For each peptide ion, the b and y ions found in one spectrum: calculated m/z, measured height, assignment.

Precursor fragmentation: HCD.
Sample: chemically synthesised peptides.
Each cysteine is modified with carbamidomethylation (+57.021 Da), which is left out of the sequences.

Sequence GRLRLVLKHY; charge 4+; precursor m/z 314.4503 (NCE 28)
182.081 33 y1 | 214.130 6 b2 | 242.161 74 b4++ | 280.663 3 y4++ | 298.703 50 b5++ | 310.196 6 y7+++ |
319.140 67 y2 | 348.237 100 b6++ | 358.573 12 b9+++ | 386.739 2 y6++ | 404.779 10 b7++ | 447.235 17 y3 |
468.827 64 b8++ | 560.319 8 y4

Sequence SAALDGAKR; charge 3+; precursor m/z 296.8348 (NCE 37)
159.076 14 b2 | 175.119 100 y1 | 216.140 16 y4++ | 303.214 25 y2 | 374.251 9 y3 | 431.272 91 y4 |
546.299 80 y5 | 659.383 16 y6

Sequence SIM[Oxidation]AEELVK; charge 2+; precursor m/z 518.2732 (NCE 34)
147.113 28 y1 | 201.123 47 b2 | 246.181 20 y2 | 348.159 9 b3 | 359.265 16 y3 | 418.215 11 y7++ |
419.196 2 b4 | 474.757 5 y8++ | 488.308 17 y4 | 617.350 21 y5 | 688.388 65 y6 | 835.423 100 y7

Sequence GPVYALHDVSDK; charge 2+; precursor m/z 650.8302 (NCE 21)
147.113 33 y1 | 155.081 34 b2 | 254.150 48 b3 | 262.140 11 y2 | 349.172 31 y3 | 417.213 22 b4 |
448.240 86 y4 | 488.250 34 b5 | 524.259 60 y9++ | 563.267 37 y5 | 573.793 27 y10++ | 601.334 45 b6 |
622.320 17 y11++ | 700.326 91 y6 | 738.393 33 b7 | 813.410 69 y7 | 853.420 66 b8 | 884.447 82 y8 |
952.489 29 b9 | 1039.521 16 b10 | 1047.510 100 y9 | 1146.579 20 y10 | 1154.548 46 b11

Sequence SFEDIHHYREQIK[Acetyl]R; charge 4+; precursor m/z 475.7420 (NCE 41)
175.119 36 y1 | 235.108 5 b2 | 345.224 8 y2 | 391.216 10 y8+++ | 436.259 8 y6++ | 436.902 21 y9+++ |
458.309 9 y3 | 474.597 2 y10+++ | 517.791 40 y7++ | 586.320 100 y8++ | 654.850 43 y9++ | 711.392 12 y10++ |
715.410 9 y5 | 768.905 7 y11++ | 833.426 3 y12++

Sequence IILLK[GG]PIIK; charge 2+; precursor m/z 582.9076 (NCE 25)
147.113 4 y1 | 227.175 51 b2 | 260.197 1 y2 | 340.259 23 b3 | 413.281 7 y6++ | 453.344 5 b4 |
469.823 71 y7++ | 470.334 44 y4 | 526.366 12 y8++ | 695.481 8 b5 | 712.472 32 y5 | 792.534 2 b6 |
825.556 37 y6 | 938.640 100 y7 | 1018.702 3 b8 | 1051.724 5 y8

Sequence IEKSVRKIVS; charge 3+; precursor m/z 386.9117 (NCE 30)
106.050 31 y1 | 205.118 18 y2 | 243.134 16 b2 | 351.237 2 y6++ | 394.753 10 y7++ | 421.266 20 b7++ |
446.297 2 y4 | 458.801 65 y8++ | 477.808 18 b8++ | 523.322 100 y9++ | 527.343 8 b9++ | 701.467 10 y6 |
788.499 45 y7 | 841.525 11 b7 | 954.609 2 b8

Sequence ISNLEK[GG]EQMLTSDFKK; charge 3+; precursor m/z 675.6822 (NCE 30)
147.113 17 y1 | 201.123 32 b2 | 275.208 9 y2 | 315.166 29 b3 | 422.276 18 y3 | 428.250 6 b4 |
557.293 9 b5 | 624.335 28 y5 | 725.383 88 y6 | 734.877 26 y11++ | 799.398 33 y12++ | 838.467 51 y7 |
855.940 37 y13++ | 912.962 42 y14++ | 928.473 7 b7 | 939.967 6 b15++ | 956.478 100 y15++ | 969.507 33 y8 |
1056.532 10 b8 | 1097.566 16 y9 | 1187.573 8 b9 | 1226.609 15 y10

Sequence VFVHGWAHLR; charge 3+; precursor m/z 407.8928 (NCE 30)
175.119 12 y1 | 213.135 5 y3++ | 247.144 13 b2 | 248.653 2 y4++ | 288.203 8 y2 | 370.204 7 y6++ |
425.262 12 y3 | 438.733 100 y7++ | 488.267 11 y8++ | 496.299 18 y4 | 561.801 12 y9++ | 682.378 17 y5 |
739.400 76 y6 | 876.459 12 y7

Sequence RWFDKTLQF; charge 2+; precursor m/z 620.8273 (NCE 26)
166.086 7 y1 | 294.145 50 y2 | 343.188 11 b2 | 407.229 11 y3 | 417.716 4 b6++ | 474.259 13 b7++ |
490.256 18 b3 | 508.277 6 y4 | 538.288 82 b8++ | 605.283 56 b4 | 636.372 20 y5 | 733.378 38 b5 |
751.398 5 y6 | 834.426 27 b6 | 947.510 100 b7 | 1084.546 5 y8

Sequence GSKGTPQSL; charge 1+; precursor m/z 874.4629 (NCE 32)
347.193 5 y3 | 431.225 26 b5 | 444.245 100 y4 | 545.293 6 y5 | 602.314 3 y6 | 656.336 5 b7 |
730.409 14 y7 | 743.368 6 b8

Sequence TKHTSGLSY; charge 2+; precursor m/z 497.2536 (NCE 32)
182.081 100 y1 | 230.150 10 b2 | 269.113 74 y2 | 363.201 10 b7++ | 367.209 5 b3 | 406.717 14 b8++ |
446.730 1 y8++ | 468.257 9 b4 | 526.251 1 y5 | 555.289 5 b5 | 612.310 8 b6 | 627.298 1 y6 |
725.394 25 b7 | 764.357 6 y7 | 812.426 15 b8